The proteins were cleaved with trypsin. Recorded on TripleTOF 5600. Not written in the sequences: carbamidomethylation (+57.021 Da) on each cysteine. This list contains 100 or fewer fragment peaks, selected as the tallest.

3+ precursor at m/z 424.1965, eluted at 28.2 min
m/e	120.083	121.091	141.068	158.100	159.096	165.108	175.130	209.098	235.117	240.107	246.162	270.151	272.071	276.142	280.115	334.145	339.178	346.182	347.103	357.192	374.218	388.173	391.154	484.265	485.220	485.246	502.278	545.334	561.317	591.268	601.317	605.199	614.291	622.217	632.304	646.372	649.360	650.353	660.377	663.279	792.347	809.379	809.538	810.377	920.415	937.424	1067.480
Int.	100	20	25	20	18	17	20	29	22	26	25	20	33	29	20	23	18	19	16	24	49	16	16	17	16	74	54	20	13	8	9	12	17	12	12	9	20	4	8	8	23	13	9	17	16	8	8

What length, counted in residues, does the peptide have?
10 residues.

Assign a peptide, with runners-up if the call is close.
ADFQCFQQAR (prob. 0.99)

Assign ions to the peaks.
[(120.083, "immonium F"), (246.162, "y2"), (334.145, "b3"), (357.192, "y3-NH3"), (374.218, "y3"), (484.265, "y4-H2O"), (485.246, "y4-NH3"), (502.278, "y4"), (591.268, "y9-H2O^2"), (605.199, "b5-NH3"), (649.360, "y5"), (792.347, "y6-NH3"), (809.379, "y6"), (920.415, "y7-NH3"), (937.424, "y7"), (1067.480, "y8-NH3")]

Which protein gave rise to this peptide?
Collagen alpha-1(XVIII) chain (Col18a1, P39061), residues 1619 to 1628 (other genes whose proteins hold it: 1).

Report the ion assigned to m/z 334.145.
Peak at m/z 334.145, assigned b3: the first 3 residues (ADF), charge 1+.